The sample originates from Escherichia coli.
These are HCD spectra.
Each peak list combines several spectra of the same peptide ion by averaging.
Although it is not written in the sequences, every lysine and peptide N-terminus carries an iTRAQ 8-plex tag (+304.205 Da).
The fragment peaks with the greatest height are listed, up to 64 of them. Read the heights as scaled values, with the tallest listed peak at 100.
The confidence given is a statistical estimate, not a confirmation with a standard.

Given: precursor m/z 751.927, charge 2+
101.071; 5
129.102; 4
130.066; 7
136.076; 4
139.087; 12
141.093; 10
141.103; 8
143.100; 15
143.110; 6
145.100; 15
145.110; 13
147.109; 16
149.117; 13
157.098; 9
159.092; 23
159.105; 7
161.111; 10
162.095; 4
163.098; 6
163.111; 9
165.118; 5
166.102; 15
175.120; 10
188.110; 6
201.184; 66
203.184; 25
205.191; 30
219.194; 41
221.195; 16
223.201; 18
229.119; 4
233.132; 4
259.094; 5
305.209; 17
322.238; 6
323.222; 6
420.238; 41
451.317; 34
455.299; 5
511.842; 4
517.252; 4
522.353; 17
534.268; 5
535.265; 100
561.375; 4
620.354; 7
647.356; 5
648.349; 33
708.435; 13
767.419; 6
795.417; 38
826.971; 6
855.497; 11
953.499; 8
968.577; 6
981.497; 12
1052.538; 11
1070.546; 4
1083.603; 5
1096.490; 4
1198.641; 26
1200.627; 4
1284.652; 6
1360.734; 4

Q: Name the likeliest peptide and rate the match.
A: DDIFWAK (99%)

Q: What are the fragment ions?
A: 535.265 b2; 420.238 b1; 795.417 b4; 451.317 y1; 648.349 b3; 159.092 immonium W; 522.353 y2; 305.209 cleaved tag; 708.435 y3; 981.497 b5; 1052.538 b6; 855.497 y4; 953.499 a5; 620.354 a3; 767.419 a4; 968.577 y5; 1083.603 y6; 517.252 b2-18

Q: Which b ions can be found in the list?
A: b1, b2, b3, b4, b5 and b6.

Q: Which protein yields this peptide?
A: Formate dehydrogenase, cytochrome b556(fdo) subunit (fdoI, P0AEL0), residues 84 to 90.

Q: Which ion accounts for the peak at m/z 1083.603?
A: Identity of m/z 1083.603: y6 - the last 6 residues (DIFWAK), charge 1+.